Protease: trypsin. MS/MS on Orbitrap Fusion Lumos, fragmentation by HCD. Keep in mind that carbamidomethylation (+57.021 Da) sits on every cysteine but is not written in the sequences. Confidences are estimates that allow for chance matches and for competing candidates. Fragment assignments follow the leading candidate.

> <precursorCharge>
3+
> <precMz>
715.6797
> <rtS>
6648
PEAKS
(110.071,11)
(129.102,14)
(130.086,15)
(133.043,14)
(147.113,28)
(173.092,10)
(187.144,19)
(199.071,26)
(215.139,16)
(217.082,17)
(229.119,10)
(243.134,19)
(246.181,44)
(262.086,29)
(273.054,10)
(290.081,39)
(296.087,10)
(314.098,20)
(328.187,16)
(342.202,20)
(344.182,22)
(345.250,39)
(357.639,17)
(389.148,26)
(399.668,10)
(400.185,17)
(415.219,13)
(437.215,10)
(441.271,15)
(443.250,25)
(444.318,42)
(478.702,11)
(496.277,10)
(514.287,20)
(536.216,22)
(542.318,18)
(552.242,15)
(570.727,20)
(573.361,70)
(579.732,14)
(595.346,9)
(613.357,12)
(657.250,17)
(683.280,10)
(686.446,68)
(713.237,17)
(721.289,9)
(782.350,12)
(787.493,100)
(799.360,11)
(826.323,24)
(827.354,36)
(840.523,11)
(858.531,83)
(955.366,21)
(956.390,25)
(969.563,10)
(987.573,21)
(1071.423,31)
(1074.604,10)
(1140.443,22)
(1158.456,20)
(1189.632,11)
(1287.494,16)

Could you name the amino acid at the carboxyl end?
Lysine (K).

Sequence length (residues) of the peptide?
It has 19 residues.

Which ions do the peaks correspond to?
y(1) = 147.11 | y(2) = 246.18 | y(3) = 345.25 | y(4) = 444.32 | y(5) = 573.36 | y(6) = 686.45 | y(7) = 787.49 | y(8) = 858.53 | y(9) = 987.57 | y(10) = 1074.60 | y(11) = 1189.63 | b(2) = 290.08 | b(3) = 389.15 | b(5) = 657.25 | b(6) 2+ = 357.64 | b(7) = 827.35 | b(8) = 956.39 | b(8) 2+ = 478.70 | b(9) = 1071.42 | b(9) 2+ = 536.22 | b(10) = 1158.46 | b(10) 2+ = 579.73 | b(11) = 1287.49 | y(1)-H2O = 129.10 | y(1)-NH3 = 130.09 | y(8)-H2O = 840.52 | y(9)-H2O = 969.56 | b(10)-H2O = 1140.44 | b(10)-H2O 2+ = 570.73 | b(13)-H2O 2+ = 721.29 | a(1) = 133.04 | a(2) = 262.09 | a(7) = 799.36 | int AT = 173.09 | int TL-CO = 187.14 | int SE-H2O = 199.07 | int TL = 215.14 | int SE = 217.08 | int EV = 229.12 | int IE = 243.13 | int EVV = 328.19 | int LEV = 342.20 | int TLE = 344.18 | int EATL = 415.22 | int HGIE = 437.22 | int LEVV = 441.27 | int TLEV = 443.25 | H immonium = 110.07

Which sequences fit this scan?
CEVMHGIEDSEATLEVVVK
Certainty: very high

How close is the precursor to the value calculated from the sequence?
Referenced to the computed m/z of 715.6783, the error is +2.0 ppm.

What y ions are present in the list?
y1, y2, y3, y4, y5, y6, y7, y8, y9, y10 and y11.

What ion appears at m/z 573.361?
Peak at m/z 573.361, assigned y(5): the last 5 residues (EVVVK), charge 1+.